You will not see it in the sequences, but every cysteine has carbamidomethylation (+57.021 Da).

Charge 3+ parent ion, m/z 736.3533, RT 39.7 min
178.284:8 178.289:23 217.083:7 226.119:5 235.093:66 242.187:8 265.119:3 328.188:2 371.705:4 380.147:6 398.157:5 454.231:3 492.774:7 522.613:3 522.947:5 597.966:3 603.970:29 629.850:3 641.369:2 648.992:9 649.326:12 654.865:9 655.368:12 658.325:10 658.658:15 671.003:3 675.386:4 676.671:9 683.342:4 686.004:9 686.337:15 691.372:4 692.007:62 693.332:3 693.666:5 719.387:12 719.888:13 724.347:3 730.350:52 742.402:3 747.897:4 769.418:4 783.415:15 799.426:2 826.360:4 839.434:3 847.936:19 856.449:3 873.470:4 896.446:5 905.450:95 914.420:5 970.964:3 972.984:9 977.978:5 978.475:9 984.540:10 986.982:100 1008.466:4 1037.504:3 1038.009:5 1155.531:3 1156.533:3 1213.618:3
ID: RFHTLSGGKPQVEGAEDYTD
Probability: 0.99
PTMs: none; Calculated monoisotopic mass: 2206.0291 Da; Precursor mass error: +4.1 ppm; Share of listed intensity explained: 62%; Cleavages seen: 13 of 19; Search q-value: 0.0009; Species: Escherichia coli; Precursor neutral mass: 2206.038 Da; Residues the ladder does not order: R1-L5, P10-V12
Peak identities: b_18^2 at 986.98, b_17^2 at 905.45, y_2 at 235.09, precursor-H2O^3 at 730.35, b_16^2 at 847.94, b_15^2 at 783.42, b_13^2 13C at 719.89, b_5 at 655.37, b_13^2 at 719.39, b_9 at 984.54, b_18-NH3^2 at 978.48, b_12^2 at 654.87, y_2-H2O at 217.08, b_9^2 at 492.77, y_3-H2O at 380.15, y_3 at 398.16, b_18-H2O^2 at 977.98, b_17-H2O^2 at 896.45, internal-PQ at 226.12, b_19^2 13C at 1038.01, b_14^2 at 747.90, b_6^2 at 371.71, internal-YT at 265.12, b_19^2 at 1037.50, b_6 at 742.40, internal-PQVE at 454.23, b_8 at 856.45, b_5^2 at 328.19, b_7 at 799.43

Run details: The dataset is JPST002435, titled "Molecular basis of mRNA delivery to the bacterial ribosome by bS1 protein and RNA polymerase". Origin (species): Escherichia coli. Sample conditions: fraction: peptide SEC fraction 10. Digestion enzyme: trypsin. Instrument used: Orbitrap Fusion Lumos. Fragmentation used: HCD.